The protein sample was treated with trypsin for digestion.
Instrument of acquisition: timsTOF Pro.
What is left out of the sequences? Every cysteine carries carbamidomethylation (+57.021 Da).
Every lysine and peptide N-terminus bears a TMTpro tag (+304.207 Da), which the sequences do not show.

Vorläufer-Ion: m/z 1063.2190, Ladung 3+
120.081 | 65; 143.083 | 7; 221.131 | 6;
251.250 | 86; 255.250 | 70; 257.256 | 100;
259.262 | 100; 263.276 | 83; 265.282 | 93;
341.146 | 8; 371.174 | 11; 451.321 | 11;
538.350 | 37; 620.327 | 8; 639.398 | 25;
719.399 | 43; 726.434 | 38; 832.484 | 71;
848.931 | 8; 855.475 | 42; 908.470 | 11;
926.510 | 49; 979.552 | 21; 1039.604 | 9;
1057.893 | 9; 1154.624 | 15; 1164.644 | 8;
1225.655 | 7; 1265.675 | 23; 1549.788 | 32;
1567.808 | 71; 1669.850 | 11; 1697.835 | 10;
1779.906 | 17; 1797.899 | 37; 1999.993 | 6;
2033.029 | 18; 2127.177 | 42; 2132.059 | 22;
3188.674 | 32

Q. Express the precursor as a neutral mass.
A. By the relation M = (m/z − 1.00728) × 3, M is 3186.635 Da.

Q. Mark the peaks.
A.
451.321: y1
538.350: y2
639.398: y3
726.434: y4
855.475: y5
926.510: y6
1039.604: y7
1154.624: y8
1225.655: y9
620.327: b4
719.399: b5
832.484: b6
979.552: b7
1164.644: b9
1265.675: b10
1567.808: b13
1549.788: b13-H2O
1697.835: b14-NH3
1797.899: b15-H2O
120.081: immonium F

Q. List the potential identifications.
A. {"NGSGVIFGQTSNTFTFADLAESTSK": "confident, 99%"}

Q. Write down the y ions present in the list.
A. y1, y2, y3, y4, y5, y6, y7, y8 and y9.